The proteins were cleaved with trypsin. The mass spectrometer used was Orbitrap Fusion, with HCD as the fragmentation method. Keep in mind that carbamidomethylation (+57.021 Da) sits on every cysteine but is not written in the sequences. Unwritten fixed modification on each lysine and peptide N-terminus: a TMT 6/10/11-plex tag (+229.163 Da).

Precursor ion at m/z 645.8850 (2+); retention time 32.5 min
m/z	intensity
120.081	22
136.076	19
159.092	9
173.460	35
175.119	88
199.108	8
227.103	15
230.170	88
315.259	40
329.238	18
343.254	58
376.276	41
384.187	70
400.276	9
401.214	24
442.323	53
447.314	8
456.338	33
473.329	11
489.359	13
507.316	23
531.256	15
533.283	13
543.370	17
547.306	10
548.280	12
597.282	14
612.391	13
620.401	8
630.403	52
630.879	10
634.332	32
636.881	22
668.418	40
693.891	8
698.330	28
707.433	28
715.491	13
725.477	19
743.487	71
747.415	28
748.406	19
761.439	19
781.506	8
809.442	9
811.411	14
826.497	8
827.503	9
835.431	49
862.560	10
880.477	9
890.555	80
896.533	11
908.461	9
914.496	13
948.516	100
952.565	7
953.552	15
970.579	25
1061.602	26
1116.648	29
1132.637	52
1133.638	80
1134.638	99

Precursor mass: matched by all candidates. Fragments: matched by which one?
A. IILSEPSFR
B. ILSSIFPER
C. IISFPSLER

Answer: B
Matched b and y ions by option: 6 for A, 13 for B and 8 for C.

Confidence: confident
Ions assigned: y1 (175.12); y3 (401.21); y4 (548.28); y6 (748.41); y7 (835.43); y8 (948.52); b1 (343.25); b2 (456.34); b3 (543.37); b4 (630.40); b5 (743.49); b6 (890.56); b8 (1116.65); y3-NH3 (384.19); y4-NH3 (531.26); b4-H2O (612.39); b5-H2O (725.48); a1 (315.26); a5 (715.49); a6 (862.56); precursor-H2O 2+ (636.88); PE-CO internal (199.11); PE internal (227.10); imm F (120.08); intact tag (230.17)